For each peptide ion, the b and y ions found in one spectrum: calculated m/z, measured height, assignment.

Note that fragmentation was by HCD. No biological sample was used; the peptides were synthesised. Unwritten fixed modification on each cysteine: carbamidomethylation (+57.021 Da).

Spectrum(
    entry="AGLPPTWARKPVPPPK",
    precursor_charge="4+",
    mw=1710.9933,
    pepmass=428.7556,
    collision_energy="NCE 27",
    data={129.07: (18, "b2"), 147.11: (21, "y1"), 171.11: (14, "y3^2"), 219.64: (17, "y4^2"), 242.15: (30, "b3"), 244.17: (26, "y2"), 317.70: (2, "y6^2"), 339.20: (5, "b4"), 341.22: (40, "y3"), 426.26: (4, "y11^3"), 436.26: (5, "b5"), 438.27: (95, "y4"), 458.61: (103, "y12^3"), 490.96: (1000, "y13^3"), 495.32: (12, "y9^2"), 528.65: (11, "y14^3"), 588.36: (27, "y10^2"), 634.39: (5, "y6"), 638.88: (41, "y11^2"), 687.41: (210, "y12^2"), 735.93: (92, "y13^2"), 762.49: (3, "y7")}
)

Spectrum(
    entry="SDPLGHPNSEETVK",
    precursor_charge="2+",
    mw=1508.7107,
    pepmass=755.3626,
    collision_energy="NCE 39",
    data={147.11: (583, "y1"), 203.07: (129, "b2"), 246.18: (239, "y2"), 300.12: (230, "b3"), 347.23: (167, "y3"), 413.20: (22, "b4"), 452.22: (68, "y8^2"), 470.22: (137, "b5"), 476.27: (132, "y4"), 520.75: (33, "y9^2"), 549.26: (18, "y10^2"), 605.31: (35, "y5"), 607.28: (203, "b6"), 654.33: (60, "y12^2"), 692.35: (126, "y6"), 806.39: (125, "y7"), 903.44: (1000, "y8"), 1034.45: (78, "b10"), 1040.50: (59, "y9"), 1097.52: (125, "y10"), 1163.50: (59, "b11")}
)

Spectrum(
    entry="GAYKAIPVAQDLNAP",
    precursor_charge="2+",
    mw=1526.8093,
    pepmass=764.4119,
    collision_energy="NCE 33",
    data={116.07: (570, "y1"), 187.11: (257, "y2"), 292.13: (68, "b3"), 351.20: (102, "b7^2"), 420.22: (87, "b4"), 436.26: (46, "b9^2"), 491.26: (576, "b5"), 557.80: (72, "b11^2"), 604.35: (1000, "b6"), 701.40: (40, "b7"), 706.88: (161, "b14^2"), 800.47: (355, "b8"), 871.50: (179, "b9"), 924.48: (60, "y9"), 999.56: (78, "b10"), 1114.59: (229, "b11"), 1227.67: (43, "b12")}
)

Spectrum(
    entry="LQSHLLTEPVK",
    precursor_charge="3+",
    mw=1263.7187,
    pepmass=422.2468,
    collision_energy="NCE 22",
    data={147.11: (109, "y1"), 172.12: (4, "y3^2"), 233.62: (27, "b4^2"), 242.15: (164, "b2"), 246.18: (11, "y2"), 287.17: (15, "y5^2"), 290.17: (72, "b5^2"), 329.18: (5, "b3"), 343.23: (161, "y3"), 343.71: (16, "y6^2"), 346.71: (41, "b6^2"), 397.23: (19, "b7^2"), 400.25: (26, "y7^2"), 461.75: (34, "b8^2"), 466.24: (125, "b4"), 468.78: (106, "y8^2"), 472.28: (38, "y4"), 510.28: (56, "b9^2"), 512.30: (1000, "y9^2"), 559.81: (11, "b10^2"), 573.32: (307, "y5"), 576.32: (672, "y10^2"), 579.32: (89, "b5"), 686.41: (192, "y6"), 692.41: (25, "b6"), 793.46: (12, "b7"), 799.49: (99, "y7"), 922.50: (39, "b8"), 936.55: (13, "y8")}
)